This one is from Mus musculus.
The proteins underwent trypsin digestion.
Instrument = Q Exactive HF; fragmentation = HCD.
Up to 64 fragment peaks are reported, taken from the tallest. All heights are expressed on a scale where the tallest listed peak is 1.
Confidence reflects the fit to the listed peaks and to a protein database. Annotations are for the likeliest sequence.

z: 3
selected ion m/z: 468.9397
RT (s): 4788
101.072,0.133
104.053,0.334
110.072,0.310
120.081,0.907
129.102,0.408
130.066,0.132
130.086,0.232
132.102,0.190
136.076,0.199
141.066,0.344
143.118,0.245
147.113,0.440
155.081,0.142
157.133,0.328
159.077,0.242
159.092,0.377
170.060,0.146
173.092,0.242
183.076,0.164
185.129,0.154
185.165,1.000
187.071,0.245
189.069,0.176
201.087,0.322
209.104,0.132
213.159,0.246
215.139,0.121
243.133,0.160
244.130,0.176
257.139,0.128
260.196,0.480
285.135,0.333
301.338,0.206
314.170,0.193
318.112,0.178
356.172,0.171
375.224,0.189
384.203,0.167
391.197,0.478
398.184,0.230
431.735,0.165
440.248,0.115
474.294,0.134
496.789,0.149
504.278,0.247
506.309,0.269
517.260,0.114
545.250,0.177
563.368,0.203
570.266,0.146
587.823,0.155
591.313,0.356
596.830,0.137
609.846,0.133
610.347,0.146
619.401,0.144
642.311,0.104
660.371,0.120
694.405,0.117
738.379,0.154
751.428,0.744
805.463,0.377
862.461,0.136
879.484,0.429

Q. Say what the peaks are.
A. 147.113 (y1 +K), 563.368 (y4 +FIR), 694.405 (y5 +M), 751.428 (y6 +G), 879.484 (y7 +Q), 440.248 (y7++), 496.789 (y8++ +L), 596.830 (y10++ +EA), 213.159 (b2 +VI), 129.102 (y1-H2O), 130.086 (y1-NH3), 862.461 (y7-NH3), 431.735 (y7-NH3++), 587.823 (y10-H2O++), 185.165 (a2), 314.170 (int IEA), 101.072 (immonium Q), 104.053 (immonium M), 120.081 (immonium F)

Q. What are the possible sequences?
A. VIEALQGMFIRK
Estimated confidence: near certain
Other candidates: none close

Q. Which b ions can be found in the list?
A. b2.

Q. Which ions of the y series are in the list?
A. y1, y4, y5, y6, y7, y8 and y10.

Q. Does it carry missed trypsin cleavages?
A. 1 missed: after R11.